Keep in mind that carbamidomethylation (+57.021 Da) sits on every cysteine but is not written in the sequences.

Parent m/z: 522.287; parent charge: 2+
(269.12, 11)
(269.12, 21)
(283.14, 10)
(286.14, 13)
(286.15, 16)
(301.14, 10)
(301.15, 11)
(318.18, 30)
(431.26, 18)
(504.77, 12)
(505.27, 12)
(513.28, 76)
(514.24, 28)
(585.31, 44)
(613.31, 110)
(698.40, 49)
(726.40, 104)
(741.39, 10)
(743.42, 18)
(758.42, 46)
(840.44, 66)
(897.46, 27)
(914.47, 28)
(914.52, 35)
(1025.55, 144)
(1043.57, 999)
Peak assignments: 1043.57 prec, 613.31 b5, 726.40 b6, 513.28 prec-H2O^2, 840.44 b7, 698.40 a6, 758.42 y7, 585.31 a5, 914.52 y8, 318.18 y3, 514.24 b4, 897.46 b8, 269.12 b2-NH3, 431.26 y4, 286.15 b2, 301.15 y3-NH3, 741.39 y7-NH3
Top hit: ERPMVINGK (very high)
PTMs: none
Elemental formula: C44H78N14O13S
Theoretical neutral mass: 1042.5593 Da
Protein: Dihydrolipoyllysine-residue succinyltransferase component of 2-oxoglutarate dehydrogenase complex (sucB, A0A0H3C529)
Location: 350-358

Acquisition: The sample comes from Caulobacter vibrioides NA1000. Caulobacter vibrioides strains with mutated or truncated PcoB (outer membrane copper transporter) and PcoA were compared by proteomics of periplasmic/outer membrane fractions. The study asks how the PcoB N-terminal domain affects PcoA and PcoB abundance and stability. The sample: strain: NA1000; medium: PYE. Peptides were generated by digestion with trypsin. The measurements were made on timsTOF Pro.